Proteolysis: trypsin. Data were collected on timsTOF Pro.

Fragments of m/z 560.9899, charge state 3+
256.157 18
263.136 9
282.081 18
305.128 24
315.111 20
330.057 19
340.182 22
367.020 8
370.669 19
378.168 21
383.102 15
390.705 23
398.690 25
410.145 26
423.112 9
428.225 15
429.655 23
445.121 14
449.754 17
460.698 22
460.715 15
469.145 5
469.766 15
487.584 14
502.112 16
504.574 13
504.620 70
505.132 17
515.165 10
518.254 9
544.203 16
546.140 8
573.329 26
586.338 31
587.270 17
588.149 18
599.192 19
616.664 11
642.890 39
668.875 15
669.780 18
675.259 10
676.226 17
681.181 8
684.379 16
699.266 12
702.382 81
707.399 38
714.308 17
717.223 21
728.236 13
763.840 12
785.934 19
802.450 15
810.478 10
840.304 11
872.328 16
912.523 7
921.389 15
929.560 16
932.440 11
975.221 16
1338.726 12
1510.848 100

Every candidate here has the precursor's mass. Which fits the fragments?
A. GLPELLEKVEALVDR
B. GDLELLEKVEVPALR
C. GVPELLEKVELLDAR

The answer is A. Series b and y, matched ions: 7 for A, 1 for B and 0 for C.

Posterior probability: 0.99
Ions assigned:
y5: 573.33
y10^2: 586.34
y11^2: 642.89
y6-H2O: 684.38
y6: 702.38
y12^2: 707.40
y8-NH3: 912.52
y8: 929.56
y13: 1510.85